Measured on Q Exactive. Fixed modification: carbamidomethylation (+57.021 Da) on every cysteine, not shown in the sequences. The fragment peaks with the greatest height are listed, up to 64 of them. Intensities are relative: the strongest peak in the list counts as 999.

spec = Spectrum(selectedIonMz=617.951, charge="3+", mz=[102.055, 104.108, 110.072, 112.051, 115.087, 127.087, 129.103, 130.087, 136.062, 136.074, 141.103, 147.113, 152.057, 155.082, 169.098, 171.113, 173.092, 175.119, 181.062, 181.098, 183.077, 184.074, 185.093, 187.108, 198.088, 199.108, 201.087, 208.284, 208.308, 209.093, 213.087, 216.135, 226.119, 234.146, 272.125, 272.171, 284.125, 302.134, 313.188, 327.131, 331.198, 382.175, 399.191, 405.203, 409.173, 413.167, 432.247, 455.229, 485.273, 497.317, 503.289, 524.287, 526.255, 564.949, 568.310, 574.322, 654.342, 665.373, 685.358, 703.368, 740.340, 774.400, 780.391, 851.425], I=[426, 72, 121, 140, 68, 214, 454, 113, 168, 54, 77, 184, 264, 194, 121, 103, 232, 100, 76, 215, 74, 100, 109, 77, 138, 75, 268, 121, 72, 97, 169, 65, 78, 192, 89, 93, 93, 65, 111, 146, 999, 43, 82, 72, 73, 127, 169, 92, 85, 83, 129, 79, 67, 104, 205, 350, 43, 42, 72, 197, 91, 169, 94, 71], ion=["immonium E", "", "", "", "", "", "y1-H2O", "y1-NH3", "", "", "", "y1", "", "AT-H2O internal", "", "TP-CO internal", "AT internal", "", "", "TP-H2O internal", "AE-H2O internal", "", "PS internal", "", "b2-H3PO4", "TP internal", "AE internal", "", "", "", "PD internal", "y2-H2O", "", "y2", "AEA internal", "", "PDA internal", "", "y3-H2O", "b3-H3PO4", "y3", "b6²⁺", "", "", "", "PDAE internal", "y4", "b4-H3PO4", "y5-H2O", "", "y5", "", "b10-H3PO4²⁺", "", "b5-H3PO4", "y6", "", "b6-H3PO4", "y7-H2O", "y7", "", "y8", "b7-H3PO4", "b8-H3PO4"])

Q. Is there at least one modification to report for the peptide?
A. Yes, the peptide carries phosphorylation on S1.

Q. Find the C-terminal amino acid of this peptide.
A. Lysine (K)

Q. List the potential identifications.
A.
* S[Phospho]QEKLPDAEAEAATPSK (confidence 0.99)

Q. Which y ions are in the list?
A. y1, y2, y3, y4, y5, y6, y7 and y8.

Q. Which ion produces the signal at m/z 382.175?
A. It is b6²⁺ at m/z 382.175: the first 6 residues (SQEKLP), charge 2+.

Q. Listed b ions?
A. b6.